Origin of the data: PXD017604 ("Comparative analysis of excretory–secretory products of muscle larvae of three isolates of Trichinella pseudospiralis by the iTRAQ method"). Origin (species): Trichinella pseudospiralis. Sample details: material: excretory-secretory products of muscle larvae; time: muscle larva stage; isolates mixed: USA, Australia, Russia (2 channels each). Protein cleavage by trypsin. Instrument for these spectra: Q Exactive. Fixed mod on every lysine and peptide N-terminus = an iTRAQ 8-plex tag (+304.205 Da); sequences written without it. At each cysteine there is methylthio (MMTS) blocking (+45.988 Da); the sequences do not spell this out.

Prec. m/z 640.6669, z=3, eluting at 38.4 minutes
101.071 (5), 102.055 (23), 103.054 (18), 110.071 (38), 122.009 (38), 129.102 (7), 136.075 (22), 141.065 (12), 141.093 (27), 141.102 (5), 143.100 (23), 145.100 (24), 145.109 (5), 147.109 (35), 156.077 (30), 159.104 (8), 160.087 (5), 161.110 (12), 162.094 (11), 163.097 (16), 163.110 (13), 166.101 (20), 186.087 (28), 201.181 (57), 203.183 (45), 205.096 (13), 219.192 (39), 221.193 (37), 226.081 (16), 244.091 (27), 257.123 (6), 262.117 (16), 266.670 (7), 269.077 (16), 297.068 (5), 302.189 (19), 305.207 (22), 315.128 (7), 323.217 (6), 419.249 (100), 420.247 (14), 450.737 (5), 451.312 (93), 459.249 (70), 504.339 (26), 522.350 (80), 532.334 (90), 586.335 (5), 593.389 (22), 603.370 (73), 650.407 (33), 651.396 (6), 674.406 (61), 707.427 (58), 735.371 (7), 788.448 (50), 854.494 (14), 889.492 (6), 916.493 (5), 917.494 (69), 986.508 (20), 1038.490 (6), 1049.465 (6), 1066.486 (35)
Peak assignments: 451.31 is y1, 522.35 is y2, 593.39 is y3, 650.41 is y4, 707.43 is y5, 854.49 is y6, 419.25 is b1, 532.33 is b2, 603.37 is b3, 674.41 is b4, 788.45 is b5, 917.49 is b6, 1066.49 is b7, 1049.47 is b7-NH3, 504.34 is a2, 889.49 is a6, 1038.49 is a7, 186.09 is internal AN, 205.10 is internal FG, 226.08 is internal NE-H2O, 244.09 is internal NE, 257.12 is internal AAN, 262.12 is internal FGG, 269.08 is internal CF-CO, 297.07 is internal CF, 315.13 is internal ANE, 102.06 is E immonium, 305.21 is intact tag
Top candidate: NIAANECFGGAAK
Estimated confidence: high, 99%
Modified residues: only the fixed ones; Chemical formula: C68[13C]14H134N22[15N]2O24S2; Precursor mass error: -3.4 ppm; Termini: one end was not made by the enzyme